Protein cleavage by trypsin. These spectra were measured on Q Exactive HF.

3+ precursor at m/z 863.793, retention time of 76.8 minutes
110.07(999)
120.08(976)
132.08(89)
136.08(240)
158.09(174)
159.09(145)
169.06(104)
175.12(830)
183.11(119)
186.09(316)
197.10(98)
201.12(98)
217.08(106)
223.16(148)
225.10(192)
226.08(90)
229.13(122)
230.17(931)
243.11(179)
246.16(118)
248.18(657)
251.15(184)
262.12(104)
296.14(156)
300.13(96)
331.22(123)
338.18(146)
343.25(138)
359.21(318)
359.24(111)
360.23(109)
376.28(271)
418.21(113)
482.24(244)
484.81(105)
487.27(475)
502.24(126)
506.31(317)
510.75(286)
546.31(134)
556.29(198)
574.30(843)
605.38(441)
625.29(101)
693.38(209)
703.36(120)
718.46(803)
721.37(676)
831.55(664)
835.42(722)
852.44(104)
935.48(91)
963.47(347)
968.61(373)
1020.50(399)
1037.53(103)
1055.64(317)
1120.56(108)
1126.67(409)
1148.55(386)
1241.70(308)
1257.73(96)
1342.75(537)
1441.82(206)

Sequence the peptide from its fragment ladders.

The uncharged mass of the precursor at m/z 863.793 (3+) is 2588.357 Da.

Reading from the C-terminal end, the y series starts at water plus a proton (19.018):
y1 175.12: +156.10 = R
y2 246.16: +71.04 = A
y3 359.24: +113.08 = L/I
y4 506.31: +147.07 = F
y5 605.38: +99.07 = V
y6 718.46: +113.08 = L/I
y7 831.55: +113.09 = L/I
y8 968.61: +137.06 = H
y9 1055.64: +87.03 = S
y10 1126.67: +71.03 = A
y11 1241.70: +115.03 = D
y12 1342.75: +101.05 = T
y13 1441.82: +99.07 = V
From the end of the y ladder to the whole peptide (MH+): 1147.54 = a stretch of undetermined residues

b ions read from the N-terminal end; the starting point is a proton (1.007):
b1 359.21: +358.20 = E with the terminal +229.16
b2 487.27: +128.06 = Q
b3 574.30: +87.03 = S
b4 721.37: +147.07 = F
b5 835.42: +114.05 = N
b6 963.47: +128.05 = Q
b7 1020.50: +57.03 = G
b8 1148.55: +128.05 = Q

Spectrum assigned to (tmt)-EQSFNQGQVTDASHLIVFLAR (calc. 2588.355 Da). The mass differences alone cannot distinguish L from I.

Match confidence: almost certain, 99%
Peak labels: imm(H) = 110.07 | imm(F) = 120.08 | y(1)-NH3 = 158.09 | y(1) = 175.12 | int. VT-H2O = 183.11 | int. QG = 186.09 | int. SH-CO = 197.10 | int. VT = 201.12 | int. TD = 217.08 | int. HL-CO = 223.16 | int. SH = 225.10 | y(2)-NH3 = 229.13 | cleaved tag = 230.17 | int. NQ = 243.11 | y(2) = 246.16 | int. HL = 251.15 | int. FN = 262.12 | int. ASH = 296.14 | int. NQG = 300.13 | a(1) = 331.22 | int. SHL = 338.18 | b(1) = 359.21 | y(3) = 359.24 | int. IVF = 360.23 | y(8)++ = 484.81 | b(2) = 487.27 | y(4) = 506.31 | a(3) = 546.31 | b(3)-H2O = 556.29 | b(3) = 574.30 | y(5) = 605.38 | a(4) = 693.38 | b(4)-H2O = 703.36 | y(6) = 718.46 | b(4) = 721.37 | y(7) = 831.55 | b(5) = 835.42 | a(6) = 935.48 | b(6) = 963.47 | y(8) = 968.61 | b(7) = 1020.50 | y(9) = 1055.64 | a(8) = 1120.56 | y(10) = 1126.67 | b(8) = 1148.55 | y(11) = 1241.70 | y(12) = 1342.75 | y(13) = 1441.82